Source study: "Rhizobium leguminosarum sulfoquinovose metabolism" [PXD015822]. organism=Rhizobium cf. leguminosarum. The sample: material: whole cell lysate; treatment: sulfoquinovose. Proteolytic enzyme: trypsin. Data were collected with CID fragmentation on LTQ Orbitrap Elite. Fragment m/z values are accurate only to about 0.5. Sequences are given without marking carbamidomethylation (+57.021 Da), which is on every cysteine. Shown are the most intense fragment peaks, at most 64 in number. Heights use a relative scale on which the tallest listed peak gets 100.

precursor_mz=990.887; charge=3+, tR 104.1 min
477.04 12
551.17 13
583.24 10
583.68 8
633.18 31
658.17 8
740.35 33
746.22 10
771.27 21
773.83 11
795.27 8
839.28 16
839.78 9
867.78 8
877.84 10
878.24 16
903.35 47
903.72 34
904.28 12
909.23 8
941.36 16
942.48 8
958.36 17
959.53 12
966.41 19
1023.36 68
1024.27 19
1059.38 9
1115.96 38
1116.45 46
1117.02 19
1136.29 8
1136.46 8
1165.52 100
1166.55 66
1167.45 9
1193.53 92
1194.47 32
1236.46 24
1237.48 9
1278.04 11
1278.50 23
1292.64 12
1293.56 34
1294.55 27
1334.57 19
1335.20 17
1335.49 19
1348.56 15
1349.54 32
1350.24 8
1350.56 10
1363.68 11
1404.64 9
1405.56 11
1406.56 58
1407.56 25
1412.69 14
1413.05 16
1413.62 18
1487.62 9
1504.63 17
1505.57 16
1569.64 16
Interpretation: AAPEKPVPFPTIVGAAMGAPNTLPQVLGVK [90%]
Modified residues: none | Formula: C137H224N34O37S | Bond coverage: 10 of 29 | Residues the ladder does not order: A1-G14, P20-T22, P24-V26, G28-V29
Peaks accounted for: y11+ (1165.52), y11+ 13C (1166.55), b19++ (903.35), b23++ (1116.45), y13+ (1293.56), y7+ (740.35), y13+ 13C (1294.55), y12+ (1236.46), b26++ (1278.50), b27++ (1334.57), b29++ (1413.05), b17++ (839.28), b16++ (773.83), y11++ (583.24), b14+ (1404.64), b22++ (1059.38), b18++ (867.78)